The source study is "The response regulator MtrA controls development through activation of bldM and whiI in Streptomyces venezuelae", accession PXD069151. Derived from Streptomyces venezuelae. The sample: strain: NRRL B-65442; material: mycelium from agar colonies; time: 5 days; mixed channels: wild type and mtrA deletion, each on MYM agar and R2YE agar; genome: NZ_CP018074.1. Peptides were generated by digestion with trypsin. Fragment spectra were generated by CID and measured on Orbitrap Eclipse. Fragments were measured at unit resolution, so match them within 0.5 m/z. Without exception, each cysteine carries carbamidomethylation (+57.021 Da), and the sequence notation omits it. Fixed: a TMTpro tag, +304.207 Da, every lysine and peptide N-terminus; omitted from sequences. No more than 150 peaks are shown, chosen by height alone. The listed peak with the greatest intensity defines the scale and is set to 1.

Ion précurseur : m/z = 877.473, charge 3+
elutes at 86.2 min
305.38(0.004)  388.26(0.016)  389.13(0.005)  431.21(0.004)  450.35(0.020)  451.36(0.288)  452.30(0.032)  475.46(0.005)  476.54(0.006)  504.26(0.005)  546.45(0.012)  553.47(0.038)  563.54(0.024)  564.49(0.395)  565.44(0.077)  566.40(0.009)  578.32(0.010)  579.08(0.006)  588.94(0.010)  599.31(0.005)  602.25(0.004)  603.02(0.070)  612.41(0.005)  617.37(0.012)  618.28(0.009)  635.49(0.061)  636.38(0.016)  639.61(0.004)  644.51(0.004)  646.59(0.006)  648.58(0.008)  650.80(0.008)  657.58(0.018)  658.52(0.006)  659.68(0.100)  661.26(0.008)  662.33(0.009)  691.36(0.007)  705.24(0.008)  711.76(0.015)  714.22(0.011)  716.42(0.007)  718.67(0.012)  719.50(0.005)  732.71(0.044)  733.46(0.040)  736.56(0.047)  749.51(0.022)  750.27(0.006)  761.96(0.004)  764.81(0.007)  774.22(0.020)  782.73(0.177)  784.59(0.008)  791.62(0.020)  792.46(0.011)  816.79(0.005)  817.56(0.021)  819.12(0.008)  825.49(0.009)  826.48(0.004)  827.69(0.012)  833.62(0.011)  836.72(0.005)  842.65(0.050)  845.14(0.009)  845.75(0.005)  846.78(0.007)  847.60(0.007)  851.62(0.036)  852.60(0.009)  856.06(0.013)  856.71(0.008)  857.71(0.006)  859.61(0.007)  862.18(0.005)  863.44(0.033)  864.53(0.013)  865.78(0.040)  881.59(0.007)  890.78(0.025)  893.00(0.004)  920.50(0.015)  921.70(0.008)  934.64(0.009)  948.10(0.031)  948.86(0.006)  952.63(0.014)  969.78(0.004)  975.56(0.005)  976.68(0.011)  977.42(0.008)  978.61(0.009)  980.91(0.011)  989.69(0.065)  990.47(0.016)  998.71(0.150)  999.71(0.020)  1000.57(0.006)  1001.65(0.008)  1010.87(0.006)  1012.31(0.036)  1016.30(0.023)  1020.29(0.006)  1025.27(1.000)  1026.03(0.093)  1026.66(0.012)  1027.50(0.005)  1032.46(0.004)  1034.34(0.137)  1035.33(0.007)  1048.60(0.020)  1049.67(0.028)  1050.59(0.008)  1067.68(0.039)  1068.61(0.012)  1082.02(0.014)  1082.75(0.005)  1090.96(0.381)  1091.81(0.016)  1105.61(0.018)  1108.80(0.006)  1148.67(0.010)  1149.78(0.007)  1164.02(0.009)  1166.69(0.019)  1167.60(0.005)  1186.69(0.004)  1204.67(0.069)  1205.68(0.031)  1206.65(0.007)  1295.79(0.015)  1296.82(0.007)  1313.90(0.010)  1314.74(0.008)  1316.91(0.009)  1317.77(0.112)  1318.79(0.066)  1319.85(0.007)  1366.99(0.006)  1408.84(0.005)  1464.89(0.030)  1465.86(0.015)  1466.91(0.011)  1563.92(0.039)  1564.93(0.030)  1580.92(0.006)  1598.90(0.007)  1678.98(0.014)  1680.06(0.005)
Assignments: 451.36 (y1), 452.30 (y1 iso1), 564.49 (y2), 565.44 (y2 iso1), 635.49 (y3), 636.38 (y3 iso1), 659.68 (b9++), 736.56 (y4), 782.73 (b11++), 791.62 (b4), 792.46 (b4 iso1), 851.62 (y5), 852.60 (y5 iso1), 890.78 (b13++), 948.10 (b14++), 989.69 (b15-H2O++), 998.71 (b15++), 1025.27 (b16-H2O++), 1034.34 (b16++), 1048.60 (b6), 1049.67 (y7-H2O), 1050.59 (y7-H2O iso1), 1067.68 (y7), 1068.61 (y7 iso1), 1090.96 (b17++), 1204.67 (b8), 1205.68 (b8 iso1), 1317.77 (b9), 1318.79 (b9 iso1), 1464.89 (b10), 1465.86 (b10 iso1), 1563.92 (b11)
Putative peptide: EDLEEQGVIFVDTDTALK
Confidence: almost certain, 99%
Molecular formula: C104[13C]14H190N22[15N]4O40
Theoretical neutral mass: 2629.3984 Da
Intensity explained: 71%
Bonds covered: 11 of 17
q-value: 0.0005
From protein: Fe-S cluster assembly protein SufB (sufB, A0A5P2AX96)
Species: Streptomyces venezuelae
Observed mass: 2629.397 Da
Order taken from the database: E1-E4, E5-Q6, G7-V8, D12-T13